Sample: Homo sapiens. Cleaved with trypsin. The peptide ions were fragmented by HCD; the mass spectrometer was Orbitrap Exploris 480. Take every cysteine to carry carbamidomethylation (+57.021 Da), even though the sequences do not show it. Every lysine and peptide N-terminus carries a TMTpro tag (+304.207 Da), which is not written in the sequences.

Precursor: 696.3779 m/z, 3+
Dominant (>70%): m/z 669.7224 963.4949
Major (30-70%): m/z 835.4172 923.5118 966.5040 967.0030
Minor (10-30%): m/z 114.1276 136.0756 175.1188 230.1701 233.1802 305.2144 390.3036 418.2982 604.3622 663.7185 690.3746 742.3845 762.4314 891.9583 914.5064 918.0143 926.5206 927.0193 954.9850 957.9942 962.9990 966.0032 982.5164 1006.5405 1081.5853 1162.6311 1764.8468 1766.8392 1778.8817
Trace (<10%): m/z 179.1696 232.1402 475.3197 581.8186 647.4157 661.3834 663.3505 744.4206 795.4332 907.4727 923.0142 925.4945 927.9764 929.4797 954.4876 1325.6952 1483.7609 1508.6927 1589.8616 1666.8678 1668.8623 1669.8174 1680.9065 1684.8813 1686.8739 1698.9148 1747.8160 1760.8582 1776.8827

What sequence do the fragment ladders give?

The precursor at m/z 696.3779 with charge 3+ has a neutral mass of 2086.112 Da.

Starting from water plus a proton (19.018), the y series reads from the C-terminus:
y1 175.1188: +156.1010 = R
y2 232.1402: +57.0214 = G
y 907.4727: +675.3325 = an unread stretch
y 1006.5405: +99.0678 = V
y 1162.6311: +156.0906 = possibly R, or G + V
y 1325.6952: +163.0641 = Y
y 1483.7609: +158.0657 = possibly A + S, or G + T
y 1669.8174: +186.0565 = possibly A + D, or E + G
Step from the last y ion to MH+: 417.30 = L/I with the terminal +304.21

The b ladder begins at 1.007 (a proton) and is read from the N-terminus:
b1 418.2982: +417.2909 = L/I with the terminal +304.21
b2 475.3197: +57.0215 = G
b3 604.3622: +129.0425 = E
b4 661.3834: +57.0212 = G
b5 762.4314: +101.0480 = T
b6 925.4945: +163.0631 = Y
b7 982.5164: +57.0219 = G
b8 1081.5853: +99.0689 = V

From these steps alone: LGEGTYGVV[675.3325 Da]GR. L = Leu or Ile.

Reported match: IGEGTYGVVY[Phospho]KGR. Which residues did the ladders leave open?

675.3325 = Y[Phospho]K[TMTpro] (calculated 675.332)
The peptide's calculated mass is 2086.111 Da.

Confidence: 0.99
Assigned peaks:
136.0756	Imm-Y
175.1188	y1
232.1402	y2
305.2144	intact tag
390.3036	a1
418.2982	b1
475.3197	b2
581.8186	y7^2
604.3622	b3
647.4157	y3-NH3
661.3834	b4
663.3505	y8^2
663.7185	prec-H3PO4^3
690.3746	prec-H2O^3
742.3845	y10^2
744.4206	b5-H2O
762.4314	b5
835.4172	y12^2
907.4727	y4
925.4945	b6
982.5164	b7
1006.5405	y5
1081.5853	b8
1162.6311	y7
1325.6952	y8
1483.7609	y10
1669.8174	y12